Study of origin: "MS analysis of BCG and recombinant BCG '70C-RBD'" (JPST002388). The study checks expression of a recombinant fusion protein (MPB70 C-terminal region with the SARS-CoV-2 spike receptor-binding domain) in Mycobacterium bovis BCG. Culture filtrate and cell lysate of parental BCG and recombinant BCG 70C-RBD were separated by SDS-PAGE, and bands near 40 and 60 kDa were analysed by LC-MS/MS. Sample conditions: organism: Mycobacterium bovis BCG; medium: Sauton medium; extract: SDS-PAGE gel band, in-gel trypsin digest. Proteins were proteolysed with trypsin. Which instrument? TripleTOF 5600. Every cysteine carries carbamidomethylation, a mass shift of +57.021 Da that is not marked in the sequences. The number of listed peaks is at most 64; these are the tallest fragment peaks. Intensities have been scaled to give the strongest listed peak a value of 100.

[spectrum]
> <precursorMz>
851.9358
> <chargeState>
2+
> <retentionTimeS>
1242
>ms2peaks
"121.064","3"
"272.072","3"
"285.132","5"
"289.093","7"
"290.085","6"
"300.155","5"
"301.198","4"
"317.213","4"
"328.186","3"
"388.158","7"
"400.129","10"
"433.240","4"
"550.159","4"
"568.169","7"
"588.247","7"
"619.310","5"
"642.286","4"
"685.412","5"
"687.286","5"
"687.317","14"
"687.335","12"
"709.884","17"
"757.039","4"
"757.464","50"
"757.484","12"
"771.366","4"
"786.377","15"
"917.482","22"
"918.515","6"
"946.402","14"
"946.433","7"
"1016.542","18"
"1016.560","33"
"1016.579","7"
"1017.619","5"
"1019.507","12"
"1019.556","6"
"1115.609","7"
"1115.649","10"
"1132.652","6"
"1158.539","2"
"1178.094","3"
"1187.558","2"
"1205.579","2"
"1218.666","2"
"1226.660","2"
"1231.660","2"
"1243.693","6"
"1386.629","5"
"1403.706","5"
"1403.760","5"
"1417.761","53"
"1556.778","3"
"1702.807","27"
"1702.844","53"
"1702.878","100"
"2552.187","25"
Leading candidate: AVECQVVCPPFVAVK (confidence 99%)
Mods: only the fixed ones
Intensity explained: 28%
Neutral mass: 1701.857 Da
What each peak is: 300.155 [b3], 317.213 [y3], 588.247 [b5], 687.317 [b6], 757.464 [y7], 786.377 [b7], 917.482 [y8], 946.402 [b8], 1016.560 [y9], 1115.609 [y10], 1226.660 [y11-NH3], 1243.693 [y11], 1386.629 [b12], 1403.706 [y12], 1556.778 [b14]